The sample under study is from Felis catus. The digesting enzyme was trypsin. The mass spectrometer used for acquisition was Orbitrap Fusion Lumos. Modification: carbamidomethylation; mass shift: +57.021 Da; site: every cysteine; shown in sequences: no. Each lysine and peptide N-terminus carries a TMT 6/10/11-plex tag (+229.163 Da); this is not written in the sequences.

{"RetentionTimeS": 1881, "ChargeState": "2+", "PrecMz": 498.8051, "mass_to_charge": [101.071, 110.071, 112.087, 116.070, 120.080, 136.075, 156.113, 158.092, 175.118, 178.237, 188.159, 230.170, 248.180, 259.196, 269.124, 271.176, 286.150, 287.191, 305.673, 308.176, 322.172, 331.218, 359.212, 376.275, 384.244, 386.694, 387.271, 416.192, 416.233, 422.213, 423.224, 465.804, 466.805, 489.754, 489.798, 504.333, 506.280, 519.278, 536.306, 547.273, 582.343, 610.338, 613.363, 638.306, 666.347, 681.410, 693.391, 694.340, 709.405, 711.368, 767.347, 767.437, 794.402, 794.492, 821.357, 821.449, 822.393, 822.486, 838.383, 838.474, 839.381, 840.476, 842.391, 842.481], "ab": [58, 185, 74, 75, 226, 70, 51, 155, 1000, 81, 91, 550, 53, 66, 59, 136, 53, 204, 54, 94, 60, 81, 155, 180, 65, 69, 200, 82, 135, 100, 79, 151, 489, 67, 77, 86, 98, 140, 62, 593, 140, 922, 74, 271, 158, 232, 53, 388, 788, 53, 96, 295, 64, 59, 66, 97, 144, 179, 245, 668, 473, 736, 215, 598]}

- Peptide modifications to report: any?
  No modifications to list.

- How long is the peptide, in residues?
  Length: 7 residues.

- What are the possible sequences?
  GPPEVIR
Confidence: 0.90
Also possible: none found

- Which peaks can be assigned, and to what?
  - 112.087: imm(R-NH3)
- 158.092: y1-NH3
- 175.118: y1
- 230.170: whole tag
- 259.196: a1
- 271.176: y2-NH3
- 287.191: b1
- 384.244: b2
- 387.271: y3
- 423.224: int PPEV
- 489.798: p-H2O 2+
- 536.306: int PPEVI
- 582.343: a4
- 610.338: b4
- 613.363: y5
- 681.410: a5
- 693.391: y6-NH3
- 709.405: b5
- 794.492: a6
- 822.486: b6

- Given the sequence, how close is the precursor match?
  Calculated m/z: 498.8056; error: -1.0 ppm.

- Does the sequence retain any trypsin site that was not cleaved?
  No missed sites.